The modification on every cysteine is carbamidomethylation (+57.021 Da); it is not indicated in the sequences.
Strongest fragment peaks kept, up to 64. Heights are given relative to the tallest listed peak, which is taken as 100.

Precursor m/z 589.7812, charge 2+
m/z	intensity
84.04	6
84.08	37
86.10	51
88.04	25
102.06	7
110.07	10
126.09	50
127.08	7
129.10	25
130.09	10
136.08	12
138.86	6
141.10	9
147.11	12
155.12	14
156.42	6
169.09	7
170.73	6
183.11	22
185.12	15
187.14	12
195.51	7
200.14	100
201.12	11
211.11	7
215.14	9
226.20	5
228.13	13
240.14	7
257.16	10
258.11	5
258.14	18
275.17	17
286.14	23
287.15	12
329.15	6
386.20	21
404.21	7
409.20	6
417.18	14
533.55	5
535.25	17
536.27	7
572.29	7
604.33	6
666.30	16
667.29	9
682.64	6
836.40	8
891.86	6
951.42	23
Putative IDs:
#1 NLDK(ac)MMEQK (99%)
Modifications: acetylation on K4
Chemical formula: C48H83N13O17S2
Calculated mass: 1177.5471 Da
Mass error: +0.6 ppm
Backbone bonds with an ion: 7 of 8
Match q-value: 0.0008
From protein: Dihydrolipoyl dehydrogenase, mitochondrial (DLD, P09622)
Protein positions: 119-127
Neutral mass: 1177.548 Da
Termini: one end was not made by the enzyme
Explained peaks: immonium E-H2O = 84.04 | immonium K-NH3 = 84.08 | immonium L/I = 86.10 | immonium D = 88.04 | immonium E = 102.06 | immonium K(ac)-NH3 = 126.09 | y1-H2O = 129.10 | y1-NH3 = 130.09 | y1 = 147.11 | a2 = 200.14 | b2-NH3 = 211.11 | b2 = 228.13 | y2-H2O = 257.16 | y2-NH3 = 258.14 | y2 = 275.17 | int(DK(ac)) = 286.14 | y3-H2O = 386.20 | y3 = 404.21 | int(DK(ac)M) = 417.18 | y4 = 535.25 | y5 = 666.30 | y6 = 836.40 | y7 = 951.42

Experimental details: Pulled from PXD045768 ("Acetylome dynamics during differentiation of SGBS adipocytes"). The sample material stems from Homo sapiens. Sample conditions: strain: SGBS; material: differentiating adipocytes (cells); treatment: adipogenic differentiation; extract: acetyl-lysine immunoaffinity enriched peptides. The digestion used trypsin. The peptides were measured on Q Exactive HF.